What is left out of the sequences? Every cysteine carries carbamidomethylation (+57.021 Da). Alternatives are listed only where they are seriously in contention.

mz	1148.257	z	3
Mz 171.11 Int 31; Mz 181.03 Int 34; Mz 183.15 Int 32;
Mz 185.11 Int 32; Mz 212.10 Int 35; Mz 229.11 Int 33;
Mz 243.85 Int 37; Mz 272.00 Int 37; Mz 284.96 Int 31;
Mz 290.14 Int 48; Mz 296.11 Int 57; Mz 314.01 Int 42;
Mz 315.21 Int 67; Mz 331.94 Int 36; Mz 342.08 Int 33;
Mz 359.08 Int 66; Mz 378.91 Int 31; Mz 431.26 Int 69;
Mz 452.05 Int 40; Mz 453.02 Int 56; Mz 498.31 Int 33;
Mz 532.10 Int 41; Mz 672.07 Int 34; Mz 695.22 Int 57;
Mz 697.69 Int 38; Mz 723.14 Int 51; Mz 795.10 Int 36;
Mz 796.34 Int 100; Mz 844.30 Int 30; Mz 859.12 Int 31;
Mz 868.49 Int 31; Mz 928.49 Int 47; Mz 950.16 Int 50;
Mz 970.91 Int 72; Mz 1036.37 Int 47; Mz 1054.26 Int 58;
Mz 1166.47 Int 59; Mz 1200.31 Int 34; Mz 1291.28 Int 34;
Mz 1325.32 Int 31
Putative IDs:
- AVECYQMALSIKPNFAQSLNNLGVVYTVQGK - 0.90
Modifications: only the fixed ones
Calculated mass: 3441.7425 Da
Cleavages seen: 9 of 30
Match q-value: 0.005
Order not shown by the fragments: A1-V2, E3-K12, P13-L19, N20-L22, G23-V24, Q29-K31
Assignments: b2 at 171.11 | a3 at 272.00 | y3-H2O at 314.01 | y3 at 331.94 | y4 at 431.26 | y5 at 532.10 | y6 at 695.22 | b12++ at 697.69 | y9 at 950.16 | y12 at 1291.28 | b24++ at 1325.32

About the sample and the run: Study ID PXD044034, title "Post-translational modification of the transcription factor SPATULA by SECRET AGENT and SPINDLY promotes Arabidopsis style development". Material from Arabidopsis thaliana was analysed. Peptides were generated by digestion with trypsin. Spectra from Orbitrap Fusion, fragmentation method HCD. Low-resolution MS/MS; allow 0.5 m/z on fragment masses.